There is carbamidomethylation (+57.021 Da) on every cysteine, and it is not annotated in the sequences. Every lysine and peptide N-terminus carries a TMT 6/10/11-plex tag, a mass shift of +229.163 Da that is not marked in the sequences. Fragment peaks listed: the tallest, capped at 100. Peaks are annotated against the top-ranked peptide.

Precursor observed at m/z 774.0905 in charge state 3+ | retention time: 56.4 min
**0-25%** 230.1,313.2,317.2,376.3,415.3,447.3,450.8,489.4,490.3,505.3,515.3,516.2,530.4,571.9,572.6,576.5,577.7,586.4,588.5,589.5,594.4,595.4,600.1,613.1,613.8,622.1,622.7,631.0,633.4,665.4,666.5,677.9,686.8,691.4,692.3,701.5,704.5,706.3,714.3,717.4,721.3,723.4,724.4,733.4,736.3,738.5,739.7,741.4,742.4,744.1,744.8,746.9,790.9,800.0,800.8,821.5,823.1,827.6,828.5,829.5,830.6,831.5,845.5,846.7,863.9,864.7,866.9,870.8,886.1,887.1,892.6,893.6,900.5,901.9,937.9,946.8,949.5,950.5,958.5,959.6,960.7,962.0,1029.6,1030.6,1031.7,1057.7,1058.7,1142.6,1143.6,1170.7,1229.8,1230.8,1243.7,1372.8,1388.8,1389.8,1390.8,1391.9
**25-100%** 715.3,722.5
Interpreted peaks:
  594.4 y3
  665.4 y4
  722.5 y5
  821.5 y6
  892.6 y7
  949.5 y8
  829.5 b6
  900.5 b7
  1029.6 b8
  515.3 b8++
  1142.6 b9
  571.9 b9++
  1243.7 b10
  622.7 b10++
  715.3 b12++
  800.0 b14++
  828.5 b15++
  613.8 b10-H2O++ or b10-NH3++
  595.4 y3 M+1
  666.5 y4 M+1
  723.4 y5 M+1
  830.6 b6 M+1
  893.6 y7 M+1
  950.5 y8 M+1
  1030.6 b8 M+1
  1143.6 b9 M+1
Interpretation: TNEAAIAELTQGAVGAM[+15.9949]KA [very strong]
Formula: C93[13C]8H172N24[15N]2O33S | Error: -0.6 ppm | Matched intensity: 53% | Bond coverage: 11 of 18 | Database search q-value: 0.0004 | Protein: Mg-protoporphyrin IX chelatase (PECAL_2P21940, A0A8J2X0B4) | Measured neutral mass: 2319.250 Da

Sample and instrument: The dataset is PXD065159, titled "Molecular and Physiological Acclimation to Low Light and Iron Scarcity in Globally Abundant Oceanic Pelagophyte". Derived from Pelagomonas calceolata. Cell pellets lysed, proteins reduced, alkylated, trypsin digested, C18 desalted, TMT10plex labelled with pooled reference channels, five sets fractionated by high-pH C18 and analysed on an LTQ Orbitrap Velos. The sample: strain: CCMP1756; material: cells; medium: Aquil synthetic seawater; mixed conditions: iron replete, deplete and resupply at high and low light, day and night, plus pooled reference; fraction: 9. The digesting enzyme was trypsin. Fragmentation: CID; instrument: LTQ Orbitrap Velos. Expect fragment mass errors of up to 0.5 m/z.